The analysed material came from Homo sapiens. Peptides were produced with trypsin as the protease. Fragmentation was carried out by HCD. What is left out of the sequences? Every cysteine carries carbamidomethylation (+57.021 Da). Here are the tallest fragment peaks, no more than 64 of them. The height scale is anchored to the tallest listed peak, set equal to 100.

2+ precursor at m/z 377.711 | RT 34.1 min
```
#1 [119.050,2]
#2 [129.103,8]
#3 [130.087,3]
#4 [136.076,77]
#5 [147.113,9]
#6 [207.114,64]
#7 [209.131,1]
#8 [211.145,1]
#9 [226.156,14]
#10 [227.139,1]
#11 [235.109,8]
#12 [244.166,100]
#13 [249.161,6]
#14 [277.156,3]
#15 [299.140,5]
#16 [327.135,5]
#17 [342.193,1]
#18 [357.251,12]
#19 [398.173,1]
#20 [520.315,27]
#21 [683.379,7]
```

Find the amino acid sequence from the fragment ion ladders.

Precursor record: m/z 377.711 | charge 2+ | neutral mass 753.407 Da.

y-ion series, C-terminus onward, starting at 19.018 (water plus a proton):
y1 147.113: +128.095 = K
y2 244.166: +97.053 = P
y3 357.251: +113.085 = L/I
y4 520.315: +163.064 = Y
y5 683.379: +163.064 = Y
Delta mass, final y ion to intact peptide (MH+): 71.04 = A

b series read N-terminus first; origin at a proton (1.007):
b2 235.109: +234.102 = a gap, perhaps A + Y, or F + S, or H + P
b3 398.173: +163.064 = Y
Going from the last b ion to the whole peptide (MH+ minus water): 338.23 = residues left unassigned

So the match is AYYLPK, and its mass works out to 753.406 Da. These steps cannot tell L from I.

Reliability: 99%
Peaks accounted for: 147.113 -> y1 | 244.166 -> y2 | 357.251 -> y3 | 520.315 -> y4 | 683.379 -> y5 | 342.193 -> y5^2 | 235.109 -> b2 | 398.173 -> b3 | 129.103 -> y1-H2O | 130.087 -> y1-NH3 | 226.156 -> y2-H2O | 227.139 -> y2-NH3 | 207.114 -> a2 | 211.145 -> LP internal | 249.161 -> YL-CO internal | 277.156 -> YL internal | 299.140 -> YY-CO internal | 327.135 -> YY internal | 136.076 -> immonium Y